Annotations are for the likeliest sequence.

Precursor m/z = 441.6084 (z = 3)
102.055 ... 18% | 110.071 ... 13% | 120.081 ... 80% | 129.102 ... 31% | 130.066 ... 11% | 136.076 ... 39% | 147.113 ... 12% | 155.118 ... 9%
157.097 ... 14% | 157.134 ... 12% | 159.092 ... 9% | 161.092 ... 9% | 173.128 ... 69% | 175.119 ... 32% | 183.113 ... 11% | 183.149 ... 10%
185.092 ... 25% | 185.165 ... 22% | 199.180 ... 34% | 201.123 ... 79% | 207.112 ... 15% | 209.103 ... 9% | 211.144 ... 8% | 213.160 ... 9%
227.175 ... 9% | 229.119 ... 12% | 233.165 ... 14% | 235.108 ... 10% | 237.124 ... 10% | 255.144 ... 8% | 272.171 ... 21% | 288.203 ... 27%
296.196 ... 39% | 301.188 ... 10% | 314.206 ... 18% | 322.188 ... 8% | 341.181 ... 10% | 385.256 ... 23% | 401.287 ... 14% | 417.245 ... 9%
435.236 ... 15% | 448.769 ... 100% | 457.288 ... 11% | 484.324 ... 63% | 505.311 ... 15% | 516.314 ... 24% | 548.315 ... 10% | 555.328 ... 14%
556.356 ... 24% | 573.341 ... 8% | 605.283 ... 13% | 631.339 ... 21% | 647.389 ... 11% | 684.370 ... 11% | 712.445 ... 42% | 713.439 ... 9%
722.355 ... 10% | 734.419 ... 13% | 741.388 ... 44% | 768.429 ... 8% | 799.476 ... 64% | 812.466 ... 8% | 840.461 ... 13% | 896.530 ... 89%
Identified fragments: y1-H2O = 129.102 | y1 = 147.113 | a2 = 173.128 | b2-H2O = 183.113 | b2 = 201.123 | b3-H2O = 296.196 | y3 = 301.188 | b3 = 314.206 | internal PSGV = 341.181 | y9++ = 448.769 | y4 = 457.288 | y10++ = 505.311 | y5 = 556.356 | y7 = 712.445 | y8 = 799.476 | y9 = 896.530
Candidate peptides:
- LSLLPSGVVRPGK	near certain
Mods: none; Mass error: -3.6 ppm; Intensity explained: 43%; Bond coverage: 9 of 12; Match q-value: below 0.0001; Order taken from the database: L1-S2, G7-V8, P11-G12
Probable second peptide in the scan: FSVLPYR (2+, m/z 441.25): y1 = 175.119 | b2 = 235.108 | y3 = 435.236 | y4 = 548.315 | y5 = 647.389 | y6 = 734.419

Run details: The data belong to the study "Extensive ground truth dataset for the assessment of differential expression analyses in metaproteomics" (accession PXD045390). enzyme=trypsin. The fragmentation method was HCD, and the measurements were made on Orbitrap Exploris 480.